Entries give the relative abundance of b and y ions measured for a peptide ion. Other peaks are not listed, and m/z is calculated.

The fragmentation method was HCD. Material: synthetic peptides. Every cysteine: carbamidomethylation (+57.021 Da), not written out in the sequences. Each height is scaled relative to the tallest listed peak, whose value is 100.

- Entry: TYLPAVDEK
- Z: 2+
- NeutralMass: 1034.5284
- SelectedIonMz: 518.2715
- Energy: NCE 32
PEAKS
934.488 = 2 y8, 771.425 = 36 y7, 658.341 = 100 y6, 561.288 = 7 y5, 490.251 = 7 y4, 391.182 = 11 y3
386.216 = 4 y7++, 378.202 = 5 b3, 329.674 = 14 y6++, 276.155 = 10 y2, 265.118 = 77 b2, 147.113 = 2 y1
END

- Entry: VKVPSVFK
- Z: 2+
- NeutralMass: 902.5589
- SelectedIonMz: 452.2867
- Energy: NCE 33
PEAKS
804.498 = 11 y7, 676.403 = 61 y6, 610.392 = 1 b6, 577.334 = 100 y5, 511.324 = 3 b5, 480.282 = 10 y4
402.753 = 9 y7++, 393.250 = 10 y3, 338.705 = 1 y6++, 327.239 = 24 b3, 294.181 = 27 y2, 289.171 = 3 y5++
256.166 = 29 b5++, 228.171 = 30 b2, 147.113 = 17 y1
END

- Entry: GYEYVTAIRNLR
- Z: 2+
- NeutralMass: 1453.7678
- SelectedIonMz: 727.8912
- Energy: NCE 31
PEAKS
553.327 = 100 y9++, 350.135 = 67 b3, 221.092 = 67 b2, 175.119 = 67 y1
END

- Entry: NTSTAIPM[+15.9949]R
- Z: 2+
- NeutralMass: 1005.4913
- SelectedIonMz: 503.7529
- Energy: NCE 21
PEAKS
892.456 = 1 y8, 791.408 = 100 y7, 704.376 = 45 y6, 603.328 = 39 y5, 588.299 = 16 b6, 532.291 = 34 y4
475.215 = 12 b5, 446.731 = 5 y8++, 419.207 = 97 y3, 404.178 = 4 b4, 396.208 = 4 y7++, 352.692 = 1 y6++
303.130 = 5 b3, 216.098 = 79 b2, 175.119 = 2 y1
END

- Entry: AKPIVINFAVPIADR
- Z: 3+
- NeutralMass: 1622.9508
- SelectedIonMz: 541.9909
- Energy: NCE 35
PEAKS
1053.646 = 1 b10, 1002.537 = 1 y9, 954.577 = 8 b9, 888.494 = 2 y8, 883.540 = 7 b8, 741.425 = 6 y7
736.472 = 9 b7, 670.388 = 11 y6, 622.429 = 3 b6, 571.320 = 100 y5, 509.345 = 4 b5, 474.267 = 12 y4
442.274 = 2 b8++, 368.739 = 3 b7++, 361.183 = 15 y3, 335.698 = 1 y6++, 290.146 = 1 y2, 286.164 = 34 y5++
200.139 = 5 b2, 175.119 = 15 y1
END

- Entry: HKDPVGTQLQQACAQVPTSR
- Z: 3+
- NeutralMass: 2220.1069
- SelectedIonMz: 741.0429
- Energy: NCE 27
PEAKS
1245.600 = 18 y11, 1117.542 = 29 y10, 1104.580 = 12 b10, 989.483 = 41 y9, 976.521 = 12 b9, 920.970 = 6 y17++
918.446 = 41 y8, 881.439 = 47 b16++, 831.904 = 29 b15++, 767.875 = 12 b14++, 758.416 = 29 y7, 735.378 = 41 b7
732.357 = 35 b13++, 687.378 = 24 y6, 652.341 = 12 b12++, 616.823 = 29 b11++, 559.320 = 18 y5, 552.793 = 24 b10++
488.764 = 12 b9++, 460.251 = 100 y4
END

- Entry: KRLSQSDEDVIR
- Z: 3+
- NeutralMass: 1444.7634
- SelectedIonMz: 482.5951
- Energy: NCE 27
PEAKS
833.400 = 40 y7, 815.437 = 10 b7, 746.368 = 43 y6, 700.410 = 5 b6, 659.341 = 12 y11++, 636.333 = 5 b11++
631.341 = 76 y5, 579.791 = 10 b10++, 530.257 = 33 b9++, 502.298 = 100 y4, 485.319 = 7 b4, 472.743 = 26 b8++
417.204 = 5 y7++, 408.222 = 76 b7++, 387.271 = 48 y3, 373.688 = 5 y6++, 350.709 = 14 b6++, 307.193 = 7 b5++
288.203 = 36 y2, 243.163 = 5 b4++, 175.119 = 26 y1
END

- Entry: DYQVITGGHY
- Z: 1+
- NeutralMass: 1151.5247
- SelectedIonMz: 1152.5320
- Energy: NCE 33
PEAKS
1037.505 = 5 y9, 971.458 = 10 b9, 874.442 = 3 y8, 834.399 = 5 b8, 746.383 = 14 y7, 720.356 = 4 b6
647.315 = 36 y6, 619.309 = 8 b5, 534.231 = 84 y5, 506.225 = 55 b4, 433.183 = 49 y4, 407.156 = 100 b3
376.162 = 26 y3, 319.140 = 69 y2, 279.098 = 18 b2
END

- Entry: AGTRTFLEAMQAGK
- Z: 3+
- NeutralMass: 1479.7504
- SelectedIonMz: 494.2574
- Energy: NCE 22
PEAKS
947.495 = 12 b9, 876.457 = 22 b8, 847.434 = 9 y8, 747.415 = 41 b7, 734.350 = 77 y7, 705.364 = 27 y13++
676.853 = 17 y12++, 639.319 = 2 b12++, 634.331 = 52 b6, 626.329 = 3 y11++, 605.308 = 100 y6, 603.800 = 5 b11++
548.279 = 1 y10++, 539.771 = 2 b10++, 534.270 = 51 y5, 487.262 = 3 b5, 474.251 = 18 b9++, 438.732 = 33 b8++
424.221 = 9 y8++, 403.230 = 31 y4, 386.215 = 14 b4, 374.211 = 22 b7++, 367.679 = 5 y7++, 317.669 = 11 b6++
303.157 = 16 y6++, 275.171 = 20 y3, 267.639 = 10 y5++, 244.135 = 1 b5++, 204.134 = 9 y2, 147.113 = 8 y1
129.066 = 14 b2
END

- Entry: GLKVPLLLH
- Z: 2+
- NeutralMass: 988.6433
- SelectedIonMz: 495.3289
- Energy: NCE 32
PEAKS
834.581 = 7 b8, 819.545 = 10 y7, 721.497 = 6 b7, 691.450 = 27 y6, 608.413 = 4 b6, 592.382 = 100 y5
495.329 = 27 y4, 410.276 = 7 y7++, 398.276 = 55 b4, 382.245 = 11 y3, 299.208 = 12 b3, 296.694 = 5 y5++
269.161 = 32 y2, 171.113 = 5 b2, 156.077 = 72 y1
END

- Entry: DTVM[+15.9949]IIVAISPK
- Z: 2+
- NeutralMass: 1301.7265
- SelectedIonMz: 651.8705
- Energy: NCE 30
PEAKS
1086.659 = 5 y10, 1059.575 = 15 b10, 987.591 = 67 y9, 859.459 = 5 b8, 840.555 = 93 y8, 727.471 = 100 y7
689.354 = 5 b6, 614.387 = 51 y6, 576.270 = 17 b5, 543.833 = 20 y10++, 515.319 = 31 y5, 494.299 = 17 y9++
463.186 = 47 b4, 444.282 = 4 y4, 331.198 = 64 y3, 316.150 = 24 b3, 244.166 = 47 y2, 217.082 = 28 b2
147.113 = 23 y1
END

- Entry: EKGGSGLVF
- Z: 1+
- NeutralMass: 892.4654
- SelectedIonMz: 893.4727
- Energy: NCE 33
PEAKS
764.430 = 13 y8, 728.394 = 88 b8, 636.335 = 6 y7, 629.325 = 60 b7, 516.241 = 10 b6, 459.220 = 12 b5
372.188 = 100 b4, 315.166 = 26 b3, 265.155 = 15 y2, 258.145 = 38 b2, 166.086 = 4 y1
END